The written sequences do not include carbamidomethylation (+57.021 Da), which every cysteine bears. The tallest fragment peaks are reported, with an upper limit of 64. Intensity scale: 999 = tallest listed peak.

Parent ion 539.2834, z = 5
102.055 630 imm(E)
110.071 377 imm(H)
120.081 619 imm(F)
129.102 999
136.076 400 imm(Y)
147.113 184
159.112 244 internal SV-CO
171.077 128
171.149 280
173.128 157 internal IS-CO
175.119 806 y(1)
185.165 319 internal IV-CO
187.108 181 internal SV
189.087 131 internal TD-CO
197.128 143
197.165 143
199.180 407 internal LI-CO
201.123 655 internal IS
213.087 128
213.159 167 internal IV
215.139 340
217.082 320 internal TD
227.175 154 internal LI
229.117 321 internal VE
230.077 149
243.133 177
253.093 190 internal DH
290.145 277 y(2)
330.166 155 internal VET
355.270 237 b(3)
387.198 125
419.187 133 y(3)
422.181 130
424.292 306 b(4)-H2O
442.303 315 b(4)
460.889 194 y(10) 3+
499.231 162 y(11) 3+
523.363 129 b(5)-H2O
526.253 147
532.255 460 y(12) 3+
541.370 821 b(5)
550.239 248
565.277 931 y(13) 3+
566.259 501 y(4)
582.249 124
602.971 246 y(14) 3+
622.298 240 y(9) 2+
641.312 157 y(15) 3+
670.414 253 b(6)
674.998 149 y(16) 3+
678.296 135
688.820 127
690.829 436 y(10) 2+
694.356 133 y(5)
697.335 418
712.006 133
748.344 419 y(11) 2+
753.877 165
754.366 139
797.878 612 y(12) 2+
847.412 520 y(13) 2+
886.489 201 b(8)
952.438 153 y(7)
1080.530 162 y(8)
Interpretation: KLISVETDIVVDHYKEEKFEDR (confident, 99%)
Modifications: none
Elemental formula: C120H190N30O40
Calculated mass: 2691.3756 Da
Backbone bonds with an ion: 18 of 21
Protein: Heat shock protein 75 kDa, mitochondrial (TRAP1, Q12931)
Location: 546-567
Protein's organism: Homo sapiens
Order not fixed by the main ion series: K1-I3

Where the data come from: The sample under study is from Homo sapiens. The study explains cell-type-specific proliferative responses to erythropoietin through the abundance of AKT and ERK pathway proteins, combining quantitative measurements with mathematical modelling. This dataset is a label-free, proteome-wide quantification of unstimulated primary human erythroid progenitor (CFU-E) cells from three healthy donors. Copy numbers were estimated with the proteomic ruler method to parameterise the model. Conditions of this sample: strain: primary erythroid progenitor (CFU-E) cells; material: whole cell lysate; clinical group: healthy donor; treatment: unstimulated, growth factor deprived; method: label-free LC-MS/MS, Q Exactive. The protease used was trypsin. The method of fragmentation was HCD.